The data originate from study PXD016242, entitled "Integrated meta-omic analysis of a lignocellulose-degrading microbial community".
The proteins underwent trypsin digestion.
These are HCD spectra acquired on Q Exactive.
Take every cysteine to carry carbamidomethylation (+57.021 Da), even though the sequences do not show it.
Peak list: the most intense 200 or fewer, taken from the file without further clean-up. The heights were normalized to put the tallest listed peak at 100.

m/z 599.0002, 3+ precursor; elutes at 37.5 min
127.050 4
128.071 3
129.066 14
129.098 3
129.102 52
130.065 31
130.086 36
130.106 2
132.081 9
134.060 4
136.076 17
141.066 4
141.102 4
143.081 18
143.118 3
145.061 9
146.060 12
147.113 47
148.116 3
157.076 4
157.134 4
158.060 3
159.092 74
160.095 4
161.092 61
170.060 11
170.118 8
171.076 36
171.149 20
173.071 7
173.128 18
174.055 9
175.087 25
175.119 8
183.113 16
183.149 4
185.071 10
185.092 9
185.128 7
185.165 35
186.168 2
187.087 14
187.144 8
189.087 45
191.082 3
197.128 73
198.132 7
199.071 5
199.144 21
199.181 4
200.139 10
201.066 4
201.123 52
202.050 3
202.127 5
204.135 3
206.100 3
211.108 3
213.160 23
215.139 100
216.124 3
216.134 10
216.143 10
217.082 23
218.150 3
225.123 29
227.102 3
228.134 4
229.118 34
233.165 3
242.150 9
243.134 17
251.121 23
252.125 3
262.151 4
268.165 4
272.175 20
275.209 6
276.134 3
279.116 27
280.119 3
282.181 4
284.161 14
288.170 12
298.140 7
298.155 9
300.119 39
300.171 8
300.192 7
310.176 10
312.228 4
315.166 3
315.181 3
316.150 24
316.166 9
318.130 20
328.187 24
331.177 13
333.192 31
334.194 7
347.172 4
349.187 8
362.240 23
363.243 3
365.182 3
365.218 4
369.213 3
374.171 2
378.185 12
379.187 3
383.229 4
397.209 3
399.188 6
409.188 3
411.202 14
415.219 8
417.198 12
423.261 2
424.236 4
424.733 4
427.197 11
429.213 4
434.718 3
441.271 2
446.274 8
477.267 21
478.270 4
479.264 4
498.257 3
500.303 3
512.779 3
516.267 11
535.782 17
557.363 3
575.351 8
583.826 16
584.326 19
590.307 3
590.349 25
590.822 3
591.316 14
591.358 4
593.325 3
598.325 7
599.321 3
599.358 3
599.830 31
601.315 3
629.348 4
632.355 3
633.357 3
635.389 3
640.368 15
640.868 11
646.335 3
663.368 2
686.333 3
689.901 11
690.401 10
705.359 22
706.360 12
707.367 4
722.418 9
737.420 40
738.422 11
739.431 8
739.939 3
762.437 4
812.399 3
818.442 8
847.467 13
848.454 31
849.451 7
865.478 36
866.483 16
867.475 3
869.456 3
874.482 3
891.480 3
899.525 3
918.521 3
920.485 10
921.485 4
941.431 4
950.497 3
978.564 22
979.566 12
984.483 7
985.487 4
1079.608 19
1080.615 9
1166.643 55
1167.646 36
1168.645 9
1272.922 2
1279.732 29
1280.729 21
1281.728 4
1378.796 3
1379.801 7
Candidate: TSEVVLSTIQFLDSKK 0.99
Chemical formula: C80H135N19O27 | Matched intensity: 42% | Cleavages seen: 15 of 15 | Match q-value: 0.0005 | Observed mass: 1793.979 Da
Explained peaks:
* 161.092 = a2
* 1166.643 = y10
* 129.102 = y1-H2O
* 147.113 = y1
* 189.087 = b2
* 737.420 = y6
* 300.119 = b3-H2O
* 171.076 = b2-H2O
* 865.478 = y7
* 1167.646 = y10 isotope
* 130.086 = y1-NH3
* 848.454 = y7-NH3
* 1279.732 = y11
* 590.349 = y5
* 328.187 = int EVV
* 316.150 = int SEV
* 362.240 = y3
* 978.564 = y8
* 1280.729 = y11 isotope
* 477.267 = y4
* 318.130 = b3
* 1079.608 = y9
* 584.326 = y10 2+ isotope
* 583.826 = y10 2+
* 866.483 = y7 isotope
* 640.368 = y11 2+
* 847.467 = y15 2+
* 979.566 = y8 isotope
* 417.198 = b4
* 640.868 = y11 2+ isotope
* 516.267 = b5
* 689.901 = y12 2+
* 738.422 = y6 isotope
* 310.176 = int EVV-H2O
* 690.401 = y12 2+ isotope
* 1080.615 = y9 isotope
* 1168.645 = y10 2nd isotope
* 739.431 = y6 2nd isotope
* 415.219 = int SEVV
* 849.451 = y7-NH3 isotope
* 300.192 = int VLS
* 298.140 = int SEV-H2O
* 399.188 = b4-H2O
* 275.209 = y2
* 312.228 = int VVL
* 591.358 = y5 isotope
* 478.270 = y4 isotope
* 282.181 = int VLS-H2O
* 424.236 = y7-H2O 2+
* 1281.728 = y11 2nd isotope
* 424.733 = y7-NH3 2+
* 629.348 = b6
* 1378.796 = y12
* 369.213 = y6 2+
* 148.116 = y1 isotope
* 363.243 = y3 isotope
* 498.257 = b5-H2O
* 593.325 = parent-NH3 3+
* 130.106 = y1-H2O isotope
* 441.271 = int EVVL